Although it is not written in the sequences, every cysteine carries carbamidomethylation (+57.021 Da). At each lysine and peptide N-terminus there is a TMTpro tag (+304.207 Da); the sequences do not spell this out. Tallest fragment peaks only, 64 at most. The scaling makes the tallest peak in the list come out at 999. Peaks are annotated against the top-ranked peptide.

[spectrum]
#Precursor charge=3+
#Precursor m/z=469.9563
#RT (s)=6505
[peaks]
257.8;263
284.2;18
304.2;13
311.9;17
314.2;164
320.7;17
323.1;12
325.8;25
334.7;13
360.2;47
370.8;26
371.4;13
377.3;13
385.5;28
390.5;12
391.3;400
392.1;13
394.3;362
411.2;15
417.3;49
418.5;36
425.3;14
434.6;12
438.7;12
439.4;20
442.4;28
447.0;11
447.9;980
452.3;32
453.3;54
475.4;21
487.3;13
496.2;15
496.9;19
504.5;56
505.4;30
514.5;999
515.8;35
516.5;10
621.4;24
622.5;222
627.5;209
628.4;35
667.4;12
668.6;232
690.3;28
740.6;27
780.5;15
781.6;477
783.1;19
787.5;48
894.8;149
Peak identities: 417.3 y3, 514.5 y4, 257.8 y4++, 627.5 y5, 314.2 y5++, 740.6 y6, 370.8 y6++, 452.3 y7++, 418.5 b1, 668.6 b3, 781.6 b4, 391.3 b4++, 894.8 b5, 447.9 b5++, 628.4 y5 isotope
Peptide matches: {"LSYILPLER": "secure"}
PTMs: only the fixed ones
Elemental formula: C60[13C]7H111N13[15N]2O17
Theoretical neutral mass: 1406.8458 Da
Precursor error: +0.9 ppm
Share of listed intensity explained: 75%
Bond coverage: 6 of 8
Species: Mus musculus
Precursor neutral mass: 1406.847 Da

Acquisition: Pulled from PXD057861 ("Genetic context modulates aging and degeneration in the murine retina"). Biological source: Mus musculus. The sample: material: retina; mixed conditions: nine mouse strains at 4, 12 and 18 months, both sexes, plus pooled carrier channel. Proteins were digested with trypsin. Instrument = Orbitrap Eclipse; fragmentation = CID. Low-resolution MS/MS; allow 0.5 m/z on fragment masses.